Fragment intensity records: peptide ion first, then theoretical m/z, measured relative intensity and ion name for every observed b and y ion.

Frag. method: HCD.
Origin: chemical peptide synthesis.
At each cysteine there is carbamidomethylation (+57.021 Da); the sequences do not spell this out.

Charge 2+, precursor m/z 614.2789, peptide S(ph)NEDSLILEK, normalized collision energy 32
147.113; 90 "y1" | 276.155; 48 "y2" | 389.239; 100 "y3" |
502.324; 50 "y4" | 615.408; 26 "y5" | 702.440; 59 "y6" |
817.467; 89 "y7" | 946.509; 36 "y8"

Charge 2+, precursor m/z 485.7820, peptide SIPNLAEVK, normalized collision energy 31
147.113; 13 "y1" | 201.123; 18 "b2" | 246.181; 22 "y2" |
375.224; 4 "y3" | 385.724; 90 "y7++" | 446.261; 16 "y4" |
559.345; 19 "y5" | 596.340; 3 "b6" | 673.388; 27 "y6" |
770.441; 100 "y7"

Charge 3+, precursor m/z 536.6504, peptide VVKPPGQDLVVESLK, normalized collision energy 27
147.113; 2 "y1" | 199.144; 16 "b2" | 337.708; 1 "y6++" |
347.229; 3 "y3" | 353.716; 1 "b7++" | 411.229; 7 "b8++" |
467.771; 3 "b9++" | 476.271; 4 "y4" | 575.340; 20 "y5" |
592.830; 2 "y11++" | 641.356; 51 "y12++" | 674.408; 22 "y6" |
705.404; 100 "y13++" | 754.938; 18 "y14++" | 787.492; 5 "y7" |
821.452; 8 "b8" | 902.519; 6 "y8" | 934.536; 3 "b9" |
1184.652; 3 "y11" | 1281.705; 2 "y12"

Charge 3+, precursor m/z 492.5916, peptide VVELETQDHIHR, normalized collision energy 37
175.119; 78 "y1" | 199.144; 36 "b2" | 281.664; 12 "y4++" |
312.178; 64 "y2" | 328.187; 14 "b3" | 403.207; 10 "y6++" |
425.262; 45 "y3" | 453.731; 49 "y7++" | 518.252; 19 "y8++" |
562.321; 100 "y4" | 677.348; 38 "y5" | 805.406; 39 "y6" |
906.454; 45 "y7" | 1035.497; 40 "y8"

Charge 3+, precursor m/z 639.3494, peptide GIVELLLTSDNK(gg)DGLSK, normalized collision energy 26
147.113; 3 "y1" | 171.113; 30 "b2" | 234.145; 7 "y2" |
270.181; 16 "b3" | 347.229; 1 "y3" | 399.224; 8 "b4" |
404.250; 6 "y4" | 438.233; 1 "y7++" | 495.746; 3 "y8++" |
512.308; 7 "b5" | 519.277; 5 "y5" | 539.262; 10 "y9++" |
589.786; 20 "y10++" | 625.392; 6 "b6" | 646.328; 35 "y11++" |
702.870; 42 "y12++" | 738.476; 3 "b7" | 759.412; 56 "y13++" |
761.415; 2 "y6" | 823.933; 69 "y14++" | 839.524; 1 "b8" |
873.468; 100 "y15++" | 875.458; 4 "y7" | 990.485; 6 "y8" |
1077.517; 13 "y9" | 1178.565; 20 "y10" | 1291.649; 8 "y11" |
1404.733; 2 "y12"

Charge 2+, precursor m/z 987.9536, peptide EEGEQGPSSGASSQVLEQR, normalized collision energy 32
175.119; 27 "y1" | 259.092; 6 "b2" | 303.178; 76 "y2" |
432.220; 57 "y3" | 445.157; 13 "b4" | 545.304; 68 "y4" |
644.373; 33 "y5" | 673.339; 12 "y13++" | 772.431; 11 "y6" |
859.463; 48 "y7" | 946.495; 76 "y8" | 1017.532; 31 "y9" |
1074.554; 98 "y10" | 1161.586; 61 "y11" | 1248.618; 12 "y12" |
1345.671; 94 "y13" | 1402.692; 100 "y14"

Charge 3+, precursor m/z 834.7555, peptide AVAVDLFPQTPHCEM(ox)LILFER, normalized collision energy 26
171.113; 20 "b2" | 175.119; 5 "y1" | 242.150; 33 "b3" |
341.218; 7 "b4" | 456.245; 7 "b5" | 569.329; 11 "b6" |
716.398; 5 "b7" | 730.855; 8 "y11++" | 781.379; 2 "y12++" |
893.934; 100 "y14++" | 967.469; 36 "y15++" | 1024.011; 11 "y16++" |
1081.524; 38 "y17++" | 1131.058; 13 "y18++" | 1166.577; 13 "y19++" |
1460.703; 2 "y11"